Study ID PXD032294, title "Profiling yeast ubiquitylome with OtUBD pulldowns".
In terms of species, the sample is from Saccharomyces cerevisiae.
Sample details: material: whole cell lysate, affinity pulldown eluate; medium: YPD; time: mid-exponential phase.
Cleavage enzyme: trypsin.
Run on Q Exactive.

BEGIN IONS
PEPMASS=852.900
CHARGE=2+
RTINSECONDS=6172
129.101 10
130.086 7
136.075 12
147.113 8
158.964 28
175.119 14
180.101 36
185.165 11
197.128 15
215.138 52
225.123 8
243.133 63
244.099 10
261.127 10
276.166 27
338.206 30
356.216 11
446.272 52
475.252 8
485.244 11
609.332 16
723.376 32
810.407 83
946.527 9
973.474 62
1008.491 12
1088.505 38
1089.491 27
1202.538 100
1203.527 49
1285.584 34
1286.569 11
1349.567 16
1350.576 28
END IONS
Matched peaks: 175.119 [y1]; 276.166 [y2]; 446.272 [y4]; 609.332 [y5]; 723.376 [y6]; 810.407 [y7]; 973.474 [y8]; 1088.505 [y9]; 1202.538 [y10]; 1349.567 [y11]; 243.133 [b2]; 356.216 [b3]; 1285.584 [y11-64]; 225.123 [b2-18]; 338.206 [b3-18]; 485.244 [b4-18]; 215.138 [a2]; 261.127 [int(LM[+15.9949])]; 136.075 [immonium Y]
What it could be:
- ELLM[+15.9949]NDYSNYGLTR, probability 99%
Mods: oxidation on M4
Share of listed intensity explained: 71%
Cleavages seen: 11 of 13
Protein match: Imidazole glycerol phosphate synthase hisHF (HIS7, P33734)
Location: 225-238
Species: Saccharomyces cerevisiae
Stretches of unproven order: E1-L2, G11-L12